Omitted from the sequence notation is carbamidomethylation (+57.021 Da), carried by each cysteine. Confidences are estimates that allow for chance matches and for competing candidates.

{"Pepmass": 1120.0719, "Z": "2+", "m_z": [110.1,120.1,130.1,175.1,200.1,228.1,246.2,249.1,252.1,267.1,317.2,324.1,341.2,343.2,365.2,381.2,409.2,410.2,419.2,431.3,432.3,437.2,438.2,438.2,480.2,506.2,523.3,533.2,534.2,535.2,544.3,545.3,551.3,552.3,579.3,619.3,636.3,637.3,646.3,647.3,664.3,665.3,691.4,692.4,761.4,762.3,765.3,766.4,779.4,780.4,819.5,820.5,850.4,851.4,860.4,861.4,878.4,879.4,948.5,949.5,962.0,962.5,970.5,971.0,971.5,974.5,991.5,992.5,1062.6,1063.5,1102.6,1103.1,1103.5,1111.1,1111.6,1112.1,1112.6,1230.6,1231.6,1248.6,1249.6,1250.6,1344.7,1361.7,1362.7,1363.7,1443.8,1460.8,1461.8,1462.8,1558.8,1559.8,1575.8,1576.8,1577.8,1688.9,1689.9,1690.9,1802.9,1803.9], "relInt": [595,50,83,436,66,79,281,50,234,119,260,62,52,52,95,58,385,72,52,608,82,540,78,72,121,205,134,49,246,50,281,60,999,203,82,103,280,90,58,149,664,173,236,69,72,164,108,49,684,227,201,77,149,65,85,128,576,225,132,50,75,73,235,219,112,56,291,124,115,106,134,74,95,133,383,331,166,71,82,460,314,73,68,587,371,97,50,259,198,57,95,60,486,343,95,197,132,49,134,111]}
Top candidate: no reliable match
Precursor neutral mass: 2238.129 Da

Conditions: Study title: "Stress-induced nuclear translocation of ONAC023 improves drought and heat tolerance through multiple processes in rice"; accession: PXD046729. Taxonomy: Oryza sativa. The study asks how the rice NAC transcription factor ONAC023 is moved into the nucleus under drought and heat stress. Anti-FLAG immunoprecipitation followed by mass spectrometry was done on seedlings of a line overexpressing FLAG-tagged ONAC023 and on wild-type seedlings, after drought or heat stress, in two repeats, to find interacting proteins. Conditions of this sample: strain: Zhonghua 11 (japonica); material: seedlings; extract: anti-FLAG immunoprecipitation, in-gel trypsin digest. Run on LTQ Orbitrap Velos. Fragment tolerance: 0.5 m/z.